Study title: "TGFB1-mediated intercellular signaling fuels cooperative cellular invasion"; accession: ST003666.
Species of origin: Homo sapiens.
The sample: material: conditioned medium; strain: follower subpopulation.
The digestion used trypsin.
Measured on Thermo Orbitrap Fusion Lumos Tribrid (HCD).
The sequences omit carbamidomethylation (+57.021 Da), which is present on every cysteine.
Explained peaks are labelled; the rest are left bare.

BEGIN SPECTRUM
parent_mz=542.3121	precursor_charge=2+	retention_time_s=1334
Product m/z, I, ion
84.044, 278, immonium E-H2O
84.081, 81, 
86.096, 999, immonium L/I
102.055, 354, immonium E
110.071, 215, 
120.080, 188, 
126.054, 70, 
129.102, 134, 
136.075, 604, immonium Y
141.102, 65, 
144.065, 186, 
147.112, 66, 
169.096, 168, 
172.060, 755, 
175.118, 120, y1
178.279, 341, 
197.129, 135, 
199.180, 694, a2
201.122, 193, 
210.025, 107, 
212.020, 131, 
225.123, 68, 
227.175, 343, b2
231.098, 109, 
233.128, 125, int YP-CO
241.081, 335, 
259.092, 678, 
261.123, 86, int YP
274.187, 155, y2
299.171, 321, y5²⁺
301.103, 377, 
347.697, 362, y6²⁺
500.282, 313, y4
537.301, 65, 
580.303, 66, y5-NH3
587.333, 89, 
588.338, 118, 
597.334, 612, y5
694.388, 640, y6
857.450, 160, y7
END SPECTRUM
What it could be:
#1 IIYPPPEVR [near certain]
Monoisotopic mass: 1082.6124 Da | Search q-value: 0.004 | Protein match: Splicing factor 3A subunit 1 (SF3A1, Q15459) | Protein positions: 42-50 | Species: Homo sapiens | Measured neutral mass: 1082.610 Da | Peptide ends: one end was not made by the enzyme | Order not shown by the fragments: P6-E7